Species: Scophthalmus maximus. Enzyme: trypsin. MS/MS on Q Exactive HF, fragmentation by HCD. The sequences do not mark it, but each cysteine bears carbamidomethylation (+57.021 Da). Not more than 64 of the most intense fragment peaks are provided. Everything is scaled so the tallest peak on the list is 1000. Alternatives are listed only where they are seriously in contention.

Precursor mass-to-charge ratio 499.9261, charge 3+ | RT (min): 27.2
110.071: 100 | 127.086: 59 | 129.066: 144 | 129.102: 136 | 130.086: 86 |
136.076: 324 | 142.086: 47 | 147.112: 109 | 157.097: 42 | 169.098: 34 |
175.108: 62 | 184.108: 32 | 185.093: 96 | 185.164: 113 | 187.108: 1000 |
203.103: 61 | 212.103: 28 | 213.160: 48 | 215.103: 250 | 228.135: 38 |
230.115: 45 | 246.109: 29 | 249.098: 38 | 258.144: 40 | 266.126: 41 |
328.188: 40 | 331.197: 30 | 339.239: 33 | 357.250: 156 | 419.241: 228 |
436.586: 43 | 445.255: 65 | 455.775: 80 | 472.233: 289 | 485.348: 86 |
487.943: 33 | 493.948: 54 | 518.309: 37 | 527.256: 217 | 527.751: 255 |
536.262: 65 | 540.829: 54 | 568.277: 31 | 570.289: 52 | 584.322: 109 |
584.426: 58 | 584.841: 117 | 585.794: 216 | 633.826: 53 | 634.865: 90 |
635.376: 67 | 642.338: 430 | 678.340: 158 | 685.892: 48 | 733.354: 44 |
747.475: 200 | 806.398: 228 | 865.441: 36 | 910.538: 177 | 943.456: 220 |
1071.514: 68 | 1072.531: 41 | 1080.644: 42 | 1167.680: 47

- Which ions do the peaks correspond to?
  m/z 419.241: y3 +PFR
m/z 518.309: y4 +V
m/z 678.340: y5 +C
m/z 806.398: y6 +Q
m/z 943.456: y7 +H
m/z 472.233: y7^2
m/z 1071.514: y8 +Q
m/z 536.262: y8^2
m/z 585.794: y9^2 +V
m/z 642.338: y10^2 +I
m/z 215.103: b2 +DV
m/z 328.188: b3 +I
m/z 527.751: y8-17^2
m/z 633.826: y10-17^2
m/z 187.108: a2
m/z 185.164: int. VI-28
m/z 213.160: int. VI
m/z 228.135: int. VQ
m/z 266.126: int. QH
m/z 110.071: imm. H

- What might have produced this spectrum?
  1. DVIVQHQCVPFR, 0.99
Likely interfering peptide: GATTSGLYYVKPLK (3+), giving b2 129.066, y1 147.112, b3 230.115, y3 357.250, y4 485.348, y6 747.475, y7 910.538, y9 1080.644, y10 1167.680